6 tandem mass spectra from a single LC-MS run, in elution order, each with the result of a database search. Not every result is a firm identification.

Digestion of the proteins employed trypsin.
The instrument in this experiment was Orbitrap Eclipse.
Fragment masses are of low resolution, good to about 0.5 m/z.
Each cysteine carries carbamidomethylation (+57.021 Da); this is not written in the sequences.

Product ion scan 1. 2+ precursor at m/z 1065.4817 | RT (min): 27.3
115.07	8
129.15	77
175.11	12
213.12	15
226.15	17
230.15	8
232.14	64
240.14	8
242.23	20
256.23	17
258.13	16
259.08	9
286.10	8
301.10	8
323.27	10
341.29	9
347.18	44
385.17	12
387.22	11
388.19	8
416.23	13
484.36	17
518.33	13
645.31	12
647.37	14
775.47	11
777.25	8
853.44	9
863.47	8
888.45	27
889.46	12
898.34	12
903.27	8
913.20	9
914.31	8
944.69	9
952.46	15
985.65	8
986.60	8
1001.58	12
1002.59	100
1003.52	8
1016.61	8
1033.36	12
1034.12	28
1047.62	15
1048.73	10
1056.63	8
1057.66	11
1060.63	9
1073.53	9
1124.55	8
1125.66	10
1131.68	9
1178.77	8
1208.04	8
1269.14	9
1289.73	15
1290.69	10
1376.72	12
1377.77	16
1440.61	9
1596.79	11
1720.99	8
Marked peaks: y1 +R = 175.11, y2 +G = 232.14, y3 +N(+0.98) = 347.18, y4 +H = 484.36, y5 +Y = 647.37, y8 +SM(+15.99)A = 952.46, y10 +GD = 1124.55, y14 = 1440.61, b2 +LK = 242.23, b3 +V = 341.29, b7 = 777.25, b12 = 1178.77, b3-H2O = 323.27, precursor-H2O^2 = 1056.63
Suggested sequence: LKVEGYSGTAGDSM(+15.99)AYHN(+0.98)GR 0.98
Elemental formula: C89H136N26O33S | Cleavages seen: 11 of 19 | Stretches of unproven order: L1-K2, E4-Y6, G8-A10, G11-D12, S13-A15

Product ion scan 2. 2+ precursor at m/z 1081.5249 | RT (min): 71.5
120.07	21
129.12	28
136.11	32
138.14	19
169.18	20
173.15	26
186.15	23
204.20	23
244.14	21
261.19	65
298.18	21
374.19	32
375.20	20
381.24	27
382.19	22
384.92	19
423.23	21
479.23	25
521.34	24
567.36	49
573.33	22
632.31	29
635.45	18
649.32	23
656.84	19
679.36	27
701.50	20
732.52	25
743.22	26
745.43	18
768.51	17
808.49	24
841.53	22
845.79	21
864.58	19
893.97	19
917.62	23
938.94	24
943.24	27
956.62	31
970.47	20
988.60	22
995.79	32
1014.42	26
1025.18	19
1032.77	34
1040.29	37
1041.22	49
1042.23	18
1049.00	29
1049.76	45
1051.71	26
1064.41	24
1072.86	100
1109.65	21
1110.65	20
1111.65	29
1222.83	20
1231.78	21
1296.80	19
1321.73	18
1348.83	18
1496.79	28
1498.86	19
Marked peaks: y2 +NK = 261.19, y3 +L = 374.19, y4 +F = 521.34, y5 +Q = 649.32, y15^2 = 938.94, b2 +QG = 186.15, b8 = 841.53, y1-H2O = 129.12, y2-NH3 = 244.14, y5-NH3 = 632.31, b2-NH3 = 169.18, b4-H2O = 381.24, b6-NH3 = 567.36, b9-H2O = 970.47, b9 or y16^2 = 988.60, precursor-NH3^2 = 1072.86, imm. F = 120.07, imm. Y = 136.11
Suggested sequence: QGVNNAEKFDYVM(+15.99)QFLNK with an M+1 precursor 0.90
Elemental formula: C96H145N25O30S | Cleavages seen: 7 of 17 | Stretches of unproven order: Q1-G2, N4-K8, F9-M13, N17-K18

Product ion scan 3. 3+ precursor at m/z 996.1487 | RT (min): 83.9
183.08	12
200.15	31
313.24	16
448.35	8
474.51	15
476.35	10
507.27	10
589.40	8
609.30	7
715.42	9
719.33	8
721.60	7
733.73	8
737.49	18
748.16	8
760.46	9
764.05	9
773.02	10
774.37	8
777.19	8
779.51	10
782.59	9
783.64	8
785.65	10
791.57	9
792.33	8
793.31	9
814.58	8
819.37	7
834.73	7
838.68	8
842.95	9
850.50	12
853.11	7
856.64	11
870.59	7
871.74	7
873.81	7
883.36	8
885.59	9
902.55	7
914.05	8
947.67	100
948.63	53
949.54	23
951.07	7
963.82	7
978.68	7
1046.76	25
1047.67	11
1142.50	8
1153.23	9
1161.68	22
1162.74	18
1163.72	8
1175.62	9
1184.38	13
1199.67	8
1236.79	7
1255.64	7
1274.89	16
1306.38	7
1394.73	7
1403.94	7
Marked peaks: y5 = 609.30, y6 +Q = 737.49, y7 +I = 850.50, y8 +P = 947.67, y8^2 = 474.51, y9 +V = 1046.76, y10 +D = 1161.68, y11 +L = 1274.89, y12 +E = 1403.94, y21^2 = 1255.64, b2 +AQ = 200.15, b3 +L = 313.24, b4 +Y = 476.35, b5 +I = 589.40, b14^2 = 856.64, b2-NH3 = 183.08, a4 = 448.35, y8 iso1 = 948.63, y9 iso1 = 1047.67, y10 iso1 = 1162.74
Suggested sequence: AQLYIDCEKM(+15.99)ENAELDVPIQSVFTR with an M+1 precursor 0.65 / AQLYIDCEKM(+15.99)EN(+0.98)AELDVPIQSVFTR 0.20
Either deamidation, or the instrument picked a heavier isotope.

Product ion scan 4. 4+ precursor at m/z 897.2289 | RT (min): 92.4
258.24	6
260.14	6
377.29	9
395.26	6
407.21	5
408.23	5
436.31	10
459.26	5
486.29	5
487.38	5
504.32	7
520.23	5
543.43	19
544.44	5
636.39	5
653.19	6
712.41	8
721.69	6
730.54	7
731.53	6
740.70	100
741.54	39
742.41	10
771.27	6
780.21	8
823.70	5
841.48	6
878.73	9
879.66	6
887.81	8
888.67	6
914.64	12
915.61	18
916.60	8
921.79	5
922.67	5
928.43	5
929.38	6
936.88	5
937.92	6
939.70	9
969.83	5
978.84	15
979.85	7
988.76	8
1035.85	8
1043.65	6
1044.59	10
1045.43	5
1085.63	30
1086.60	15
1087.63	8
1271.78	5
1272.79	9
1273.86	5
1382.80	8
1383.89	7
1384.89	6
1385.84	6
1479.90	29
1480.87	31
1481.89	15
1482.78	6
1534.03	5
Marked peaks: none made
Suggested sequence: unknown

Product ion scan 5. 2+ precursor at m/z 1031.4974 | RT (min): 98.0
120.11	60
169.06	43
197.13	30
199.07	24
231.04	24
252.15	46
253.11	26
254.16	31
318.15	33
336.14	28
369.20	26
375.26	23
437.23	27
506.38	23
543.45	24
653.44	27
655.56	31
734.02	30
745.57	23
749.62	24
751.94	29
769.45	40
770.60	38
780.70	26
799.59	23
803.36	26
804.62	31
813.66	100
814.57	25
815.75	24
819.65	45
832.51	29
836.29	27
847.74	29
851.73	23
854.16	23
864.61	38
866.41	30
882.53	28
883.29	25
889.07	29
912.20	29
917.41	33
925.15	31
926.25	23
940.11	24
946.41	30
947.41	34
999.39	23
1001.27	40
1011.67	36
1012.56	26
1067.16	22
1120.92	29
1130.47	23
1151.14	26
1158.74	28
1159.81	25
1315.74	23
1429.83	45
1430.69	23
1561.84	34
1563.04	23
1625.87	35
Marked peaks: y5 = 655.56, y6 +N = 769.45, y7 +L = 882.53, y8 +E = 1011.67, y9 +F = 1158.74, y12 +GDV = 1429.83, y14 +PV = 1625.87, y14^2 = 813.66, b3 +TSF = 336.14, b4 +T = 437.23, b3-H2O = 318.15, a5 = 506.38, imm. F = 120.11, y8 iso1 = 1012.56, y9 iso1 = 1159.81, y12 iso1 = 1430.69
Suggested sequence: TSFTPVGDVFELNFM(+15.99)N(+0.98)VK 0.70 / TSFTPVGDVFELN(+0.98)FM(+15.99)NVK 0.15
The site of the modification is ambiguous.

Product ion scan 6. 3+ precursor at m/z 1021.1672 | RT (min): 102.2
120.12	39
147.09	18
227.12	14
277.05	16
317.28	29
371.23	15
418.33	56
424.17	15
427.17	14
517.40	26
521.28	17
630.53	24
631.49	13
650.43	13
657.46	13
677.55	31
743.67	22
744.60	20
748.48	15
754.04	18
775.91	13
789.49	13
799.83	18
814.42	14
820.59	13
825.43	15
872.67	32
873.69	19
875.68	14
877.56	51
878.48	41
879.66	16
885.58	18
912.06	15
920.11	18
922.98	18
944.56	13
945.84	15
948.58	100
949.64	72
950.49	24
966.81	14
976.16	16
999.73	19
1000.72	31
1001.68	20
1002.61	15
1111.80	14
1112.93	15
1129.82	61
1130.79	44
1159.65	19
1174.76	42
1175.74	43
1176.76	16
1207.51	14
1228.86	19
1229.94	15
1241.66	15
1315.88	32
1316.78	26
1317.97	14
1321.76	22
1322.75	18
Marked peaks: y1 +K = 147.09, y3 +GI = 317.28, y4 +T = 418.33, y5 +V = 517.40, y6 +L = 630.53, y7 +I = 743.67, y8 +E = 872.67, y9 +Q = 1000.72, y10 +E = 1129.82, y11 +V = 1228.86, y12 +S = 1315.88, y10-H2O = 1111.80, b7-H2O = 748.48, b8-H2O = 877.56, b9-H2O = 948.58, b12-H2O = 1321.76, imm. F = 120.12, y8 iso1 = 873.69, b9-H2O iso1 = 949.64, y9 iso1 = 1001.68, y10 iso1 = 1130.79, y11 iso1 = 1229.94, y12 iso1 = 1316.78
Suggested sequence: Q(+0.98)FAPIHAEAPEFMEM(+15.99)SVEQEILVTGIK 0.50 / Q(+0.98)FAPIHAEAPEFM(+15.99)EMSVEQEILVTGIK 0.45
The site of the modification is ambiguous.